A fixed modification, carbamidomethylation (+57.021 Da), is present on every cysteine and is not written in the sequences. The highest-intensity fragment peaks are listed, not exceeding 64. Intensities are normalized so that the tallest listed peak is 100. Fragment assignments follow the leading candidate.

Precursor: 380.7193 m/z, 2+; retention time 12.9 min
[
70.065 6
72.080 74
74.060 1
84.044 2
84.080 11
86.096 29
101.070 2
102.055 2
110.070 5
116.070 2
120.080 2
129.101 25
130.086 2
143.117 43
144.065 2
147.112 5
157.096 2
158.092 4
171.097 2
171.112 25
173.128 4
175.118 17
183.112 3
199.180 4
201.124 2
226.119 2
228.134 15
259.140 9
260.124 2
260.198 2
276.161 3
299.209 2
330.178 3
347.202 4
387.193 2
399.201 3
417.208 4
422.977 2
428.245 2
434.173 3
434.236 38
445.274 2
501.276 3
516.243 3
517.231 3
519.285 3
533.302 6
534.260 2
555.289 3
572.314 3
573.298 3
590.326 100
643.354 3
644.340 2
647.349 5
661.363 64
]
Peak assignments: y6 (590.326), imm V (72.080), y7 (661.363), a2 (143.117), y4 (434.236), int GV-CO (129.101), b2 (171.112), y1 (175.118), b3 (228.134), y2-NH3 (259.140), y5 (533.302), y3 (347.202), y4-NH3 (417.208), y1-NH3 (158.092), y6-H2O (572.314), y6-NH3 (573.298), y3-NH3 (330.178), y7-H2O (643.354), y2 (276.161), int GV (157.096), y7-NH3 (644.340), int SAT (260.124), imm T (74.060)
Assignment: VAGVSATR
How sure: 99%
PTMs: none | Matched intensity: 78% | Cleavages seen: 7 of 7 | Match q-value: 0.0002 | Source protein: C3H1-type domain-containing protein (TGME49_306400, S8G6X4) | Position in protein: 184-191 | Observed mass: 759.424 Da | Order not shown by the fragments: none

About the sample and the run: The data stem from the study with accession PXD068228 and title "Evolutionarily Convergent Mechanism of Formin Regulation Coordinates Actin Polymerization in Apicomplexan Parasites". The origin of the sample is Toxoplasma gondii ME49. Conditions of this sample: strain: ME49; extract: in-gel tryptic digest. The sample was digested using trypsin. Acquisition instrument: Orbitrap Eclipse.